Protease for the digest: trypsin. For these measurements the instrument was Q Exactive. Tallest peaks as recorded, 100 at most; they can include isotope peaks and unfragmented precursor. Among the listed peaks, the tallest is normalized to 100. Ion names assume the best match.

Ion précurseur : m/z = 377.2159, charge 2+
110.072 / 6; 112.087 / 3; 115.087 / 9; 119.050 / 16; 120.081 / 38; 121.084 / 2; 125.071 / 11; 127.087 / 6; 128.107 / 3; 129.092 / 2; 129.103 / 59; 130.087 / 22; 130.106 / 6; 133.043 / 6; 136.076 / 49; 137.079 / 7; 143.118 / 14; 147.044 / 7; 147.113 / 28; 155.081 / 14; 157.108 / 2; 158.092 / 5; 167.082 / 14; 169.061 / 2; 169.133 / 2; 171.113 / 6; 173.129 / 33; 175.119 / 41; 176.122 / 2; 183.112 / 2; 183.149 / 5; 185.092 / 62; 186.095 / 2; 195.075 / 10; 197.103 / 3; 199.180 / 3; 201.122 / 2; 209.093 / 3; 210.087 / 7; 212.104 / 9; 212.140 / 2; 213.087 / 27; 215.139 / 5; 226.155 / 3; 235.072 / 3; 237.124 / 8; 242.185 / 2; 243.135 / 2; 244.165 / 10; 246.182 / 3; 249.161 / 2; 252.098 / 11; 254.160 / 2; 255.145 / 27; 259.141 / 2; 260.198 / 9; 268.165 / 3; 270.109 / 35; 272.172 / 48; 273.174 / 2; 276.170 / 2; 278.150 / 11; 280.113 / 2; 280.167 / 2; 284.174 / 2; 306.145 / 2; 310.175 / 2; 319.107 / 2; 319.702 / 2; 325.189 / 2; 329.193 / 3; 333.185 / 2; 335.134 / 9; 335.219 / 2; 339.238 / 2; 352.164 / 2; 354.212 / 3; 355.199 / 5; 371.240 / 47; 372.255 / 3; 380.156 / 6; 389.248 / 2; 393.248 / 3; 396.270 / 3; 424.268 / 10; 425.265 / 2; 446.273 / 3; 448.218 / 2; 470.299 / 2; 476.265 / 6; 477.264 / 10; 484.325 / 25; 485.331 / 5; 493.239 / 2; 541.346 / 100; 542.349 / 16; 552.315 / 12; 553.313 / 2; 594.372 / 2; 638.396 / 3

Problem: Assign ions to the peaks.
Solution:
175.119  y1
272.172  y2
371.240  y3
484.325  y4
541.346  y5
638.396  y6
319.702  y6++
213.087  b2
270.109  b3
157.108  y1-H2O
158.092  y1-NH3
254.160  y2-H2O
255.145  y2-NH3
354.212  y3-NH3
195.075  b2-H2O
252.098  b3-H2O
185.092  a2
127.087  int. PG-CO
143.118  int. GI-CO
155.081  int. PG
171.113  int. GI
268.165  int. PGI
112.087  Imm-R-NH3
176.122  y1 13C
186.095  a2 13C
273.174  y2 13C
485.331  y4 13C
542.349  y5 13C

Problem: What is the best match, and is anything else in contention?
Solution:
  DPGIVPR (0.99)

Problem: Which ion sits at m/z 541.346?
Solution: At m/z 541.346: y5, corresponding to the last 5 residues (GIVPR), charge 1+.

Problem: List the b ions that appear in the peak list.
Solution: b2 and b3.

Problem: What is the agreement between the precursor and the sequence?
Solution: Theoretical m/z 377.2163; mass error -1.1 ppm.

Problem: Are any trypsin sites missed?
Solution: Count: 0.